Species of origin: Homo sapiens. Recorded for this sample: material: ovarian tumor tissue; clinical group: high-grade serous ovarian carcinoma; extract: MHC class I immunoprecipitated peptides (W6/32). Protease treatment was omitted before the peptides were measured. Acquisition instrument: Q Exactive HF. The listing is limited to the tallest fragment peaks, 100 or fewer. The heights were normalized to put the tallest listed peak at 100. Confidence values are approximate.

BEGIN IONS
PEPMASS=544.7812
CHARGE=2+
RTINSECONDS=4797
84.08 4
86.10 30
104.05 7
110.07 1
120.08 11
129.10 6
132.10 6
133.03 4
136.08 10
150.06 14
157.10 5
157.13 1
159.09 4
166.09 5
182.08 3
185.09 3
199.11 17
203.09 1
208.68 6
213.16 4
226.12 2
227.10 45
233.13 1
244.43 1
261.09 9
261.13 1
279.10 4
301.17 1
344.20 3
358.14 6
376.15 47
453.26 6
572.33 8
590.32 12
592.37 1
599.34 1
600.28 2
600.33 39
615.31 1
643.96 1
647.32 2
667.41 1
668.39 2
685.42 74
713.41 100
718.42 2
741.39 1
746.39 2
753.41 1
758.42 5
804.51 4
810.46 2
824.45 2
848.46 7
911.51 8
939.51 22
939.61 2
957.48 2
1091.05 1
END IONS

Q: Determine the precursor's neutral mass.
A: First m/z − 1.00728, then × 2: 1087.548 Da.

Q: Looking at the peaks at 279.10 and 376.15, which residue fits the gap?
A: Taking the difference yields 97.05, in agreement with proline (P), residue mass 97.05.

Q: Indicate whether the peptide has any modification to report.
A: No modification to report.

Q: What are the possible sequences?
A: RPAQFLPEM
Chance of being right: 99%

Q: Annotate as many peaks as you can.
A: 713.41 [b6]; 685.42 [a6]; 376.15 [y3]; 227.10 [PE internal]; 600.33 [b5]; 86.10 [L/I immonium]; 939.51 [b8]; 199.11 [PE-CO internal]; 150.06 [y1]; 120.08 [F immonium]; 261.09 [y2-H2O]; 911.51 [a8]; 572.33 [a5]; 104.05 [M immonium]; 453.26 [b4]; 358.14 [y3-H2O]; 279.10 [y2]; 810.46 [b7]

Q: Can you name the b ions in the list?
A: b4, b5, b6, b7 and b8.

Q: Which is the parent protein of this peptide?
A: Leucine-rich repeat-containing protein 41 (LRRC41, Q15345), residues 686 to 694.

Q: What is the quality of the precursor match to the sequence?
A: By calculation the m/z is 544.7815, which means an error of -0.6 ppm.